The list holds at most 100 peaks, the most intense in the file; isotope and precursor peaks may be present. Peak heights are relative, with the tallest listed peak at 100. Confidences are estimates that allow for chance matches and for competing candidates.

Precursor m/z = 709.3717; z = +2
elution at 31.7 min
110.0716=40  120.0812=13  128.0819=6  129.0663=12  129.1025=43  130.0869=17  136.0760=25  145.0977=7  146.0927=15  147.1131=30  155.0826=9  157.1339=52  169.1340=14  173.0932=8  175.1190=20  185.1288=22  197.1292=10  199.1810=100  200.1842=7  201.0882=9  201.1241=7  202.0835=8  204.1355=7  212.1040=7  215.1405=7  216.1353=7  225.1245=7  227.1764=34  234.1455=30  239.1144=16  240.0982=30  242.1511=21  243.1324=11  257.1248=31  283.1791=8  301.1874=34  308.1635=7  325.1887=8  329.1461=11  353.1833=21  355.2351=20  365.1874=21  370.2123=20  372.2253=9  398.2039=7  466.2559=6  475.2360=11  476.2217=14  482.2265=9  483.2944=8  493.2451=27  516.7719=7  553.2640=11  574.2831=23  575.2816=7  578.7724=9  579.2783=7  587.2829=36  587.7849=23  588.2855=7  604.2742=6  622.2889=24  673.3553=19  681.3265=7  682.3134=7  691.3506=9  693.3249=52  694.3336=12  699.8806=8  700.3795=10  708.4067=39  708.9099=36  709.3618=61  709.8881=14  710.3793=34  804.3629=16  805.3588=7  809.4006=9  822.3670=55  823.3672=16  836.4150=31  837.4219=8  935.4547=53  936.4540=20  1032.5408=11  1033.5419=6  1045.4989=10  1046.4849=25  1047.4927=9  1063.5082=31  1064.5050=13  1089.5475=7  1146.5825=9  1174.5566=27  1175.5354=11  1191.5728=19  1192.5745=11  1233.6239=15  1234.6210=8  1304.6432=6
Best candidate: AISGGPVYVSDAPGK
Probability correct: 50%
Close rivals: ALSGGPVYVSDAPGK - 50%
I/L variants: identical fragment masses.
Ions assigned (first sequence): {"147.1131": "y1", "204.1355": "y2", "301.1874": "y3", "372.2253": "y4", "574.2831": "y6", "673.3553": "y7", "836.4150": "y8", "1032.5408": "y10", "516.7719": "y10^2", "1089.5475": "y11", "1146.5825": "y12", "1233.6239": "y13", "185.1288": "b2", "129.1025": "y1-H2O", "130.0869": "y1-NH3", "283.1791": "y3-H2O", "157.1339": "a2", "202.0835": "internal SGG", "212.1040": "internal GGP", "136.0760": "Y immonium", "575.2816": "y6 isotope", "837.4219": "y8 isotope", "1033.5419": "y10 isotope", "1234.6210": "y13 isotope"}

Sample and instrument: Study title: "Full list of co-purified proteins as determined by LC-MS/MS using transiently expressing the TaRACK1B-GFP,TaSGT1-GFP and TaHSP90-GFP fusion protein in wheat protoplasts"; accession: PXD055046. Source organism: Triticum aestivum. The digestion used trypsin. MS/MS fragmentation: HCD.